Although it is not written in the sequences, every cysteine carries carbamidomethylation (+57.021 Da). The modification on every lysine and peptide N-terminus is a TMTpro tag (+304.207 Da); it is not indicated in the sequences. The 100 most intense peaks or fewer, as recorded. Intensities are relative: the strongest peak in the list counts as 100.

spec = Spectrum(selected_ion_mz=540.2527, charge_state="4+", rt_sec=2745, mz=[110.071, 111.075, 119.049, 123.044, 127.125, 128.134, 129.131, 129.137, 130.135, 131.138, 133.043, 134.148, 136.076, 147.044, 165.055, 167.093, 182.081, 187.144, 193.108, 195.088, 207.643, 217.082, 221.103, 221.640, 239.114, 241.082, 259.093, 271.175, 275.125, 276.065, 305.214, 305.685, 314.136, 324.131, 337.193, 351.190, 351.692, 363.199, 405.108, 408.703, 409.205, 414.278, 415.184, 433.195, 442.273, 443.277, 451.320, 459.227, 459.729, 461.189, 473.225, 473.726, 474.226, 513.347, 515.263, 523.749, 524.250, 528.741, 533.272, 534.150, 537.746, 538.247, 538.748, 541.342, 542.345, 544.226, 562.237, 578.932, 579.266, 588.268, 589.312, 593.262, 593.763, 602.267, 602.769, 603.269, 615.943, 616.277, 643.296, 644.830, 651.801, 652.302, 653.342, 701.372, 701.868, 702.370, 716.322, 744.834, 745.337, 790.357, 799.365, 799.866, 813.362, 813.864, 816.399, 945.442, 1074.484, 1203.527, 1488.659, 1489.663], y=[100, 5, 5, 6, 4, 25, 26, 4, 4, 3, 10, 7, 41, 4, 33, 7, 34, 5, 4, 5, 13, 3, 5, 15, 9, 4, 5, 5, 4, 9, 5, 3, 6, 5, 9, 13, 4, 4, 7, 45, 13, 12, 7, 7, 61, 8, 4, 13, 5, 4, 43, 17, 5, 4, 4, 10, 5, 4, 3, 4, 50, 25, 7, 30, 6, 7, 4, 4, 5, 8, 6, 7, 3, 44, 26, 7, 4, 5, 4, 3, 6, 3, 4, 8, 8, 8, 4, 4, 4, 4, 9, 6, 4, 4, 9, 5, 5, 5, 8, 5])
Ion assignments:
182.081	y1
533.272	y4
442.273	b1
221.640	b1++
271.175	b2++
701.372	b3
351.190	b3++
816.399	b4
408.703	b4++
945.442	b5
473.225	b5++
1074.484	b6
537.746	b6++
1203.527	b7
602.267	b7++
651.801	b8++
716.322	b9++
1488.659	b10
744.834	b10++
813.362	b11++
588.268	b12+++
515.263	y4-H2O
528.741	b6-H2O++
593.262	b7-H2O++
414.278	a1
513.347	a2
167.093	GH-CO internal
195.088	GH internal
221.103	HT-H2O internal
239.114	HT internal
241.082	EE-H2O internal
259.093	EE internal
275.125	HH internal
276.065	CD internal
324.131	EGH internal
405.108	CDE internal
415.184	EVEG internal
433.195	GHHT internal
461.189	EGHH internal
534.150	CDEE internal
110.071	Imm-H
133.043	Imm-C(cam)
136.076	Imm-Y
305.214	cleaved tag
127.125	reporter
128.134	reporter
129.131	reporter
129.137	reporter
130.135	reporter
131.138	reporter
134.148	reporter
111.075	Imm-H 13C
351.692	b3++ 13C
409.205	b4++ 13C
443.277	b1 13C
473.726	b5++ 13C
474.226	b5++ 13C2
538.247	b6++ 13C
538.748	b6++ 13C2
593.763	b7-H2O++ 13C
602.769	b7++ 13C
603.269	b7++ 13C2
652.302	b8++ 13C
702.370	b3 13C
745.337	b10++ 13C
813.864	b11++ 13C
1489.663	b10 13C
Possible peptides:
1. HVCDEEEVEGHHTIY, probability 99%
Calculated mass: 2156.9758 Da
Cleavages seen: 13 of 14
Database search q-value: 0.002
Observed mass: 2156.982 Da
Order taken from the database: T13-I14

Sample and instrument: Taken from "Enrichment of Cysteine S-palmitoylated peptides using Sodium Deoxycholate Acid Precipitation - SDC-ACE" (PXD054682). Species listed for the study: Acyrthosiphon pisum and Mus musculus. Experimental condition: material: tissue membrane protein fraction (pooled TMT mix of six tissues); tmt channels: kidney, heart, brain, liver, brown adipose tissue, white adipose tissue (2 replicates each), tissue mixture; extract: SDC-ACE enriched de-palmitoylated peptides; method: TMTpro labelling, high pH RP fractionation, Orbitrap Exploris 480, HCD; fraction: high pH fraction 04. The peptides come from proteins digested with trypsin. Note that fragmentation was by HCD.